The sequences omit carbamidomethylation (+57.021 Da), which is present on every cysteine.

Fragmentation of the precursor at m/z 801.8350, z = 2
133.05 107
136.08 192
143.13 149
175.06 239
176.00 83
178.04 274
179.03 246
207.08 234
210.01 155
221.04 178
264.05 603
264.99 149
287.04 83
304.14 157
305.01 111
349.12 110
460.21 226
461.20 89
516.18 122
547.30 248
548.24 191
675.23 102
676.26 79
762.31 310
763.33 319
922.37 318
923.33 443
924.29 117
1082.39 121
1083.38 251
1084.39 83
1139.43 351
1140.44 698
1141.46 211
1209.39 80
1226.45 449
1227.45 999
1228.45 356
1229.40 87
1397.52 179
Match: [Carbamyl]-YGLSGCCSQSGVER
Match confidence: 85%
PTMs: carbamylation on the N-terminus
Chemical formula: C62H99N21O25S2
Calculated monoisotopic mass: 1601.6562 Da
Error: -0.5 ppm
Backbone bonds with an ion: 12 of 13
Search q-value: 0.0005
Neutral mass: 1601.655 Da
Order taken from the database: G11-V12
Peaks accounted for: imm. Y 136.08; y1 175.06; b1 207.08; b2 264.05; y2-NH3 287.04; y2 304.14; a3 349.12; y4 460.21; y4 isotope 461.20; y5 547.30; y6 675.23; y7 762.31; y8 922.37; y9 1082.39; y10 1139.43; y11-NH3 1209.39; y11 1226.45

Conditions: Digested with trypsin. The data were collected using HCD fragmentation. Fragment tolerance: 0.5 m/z.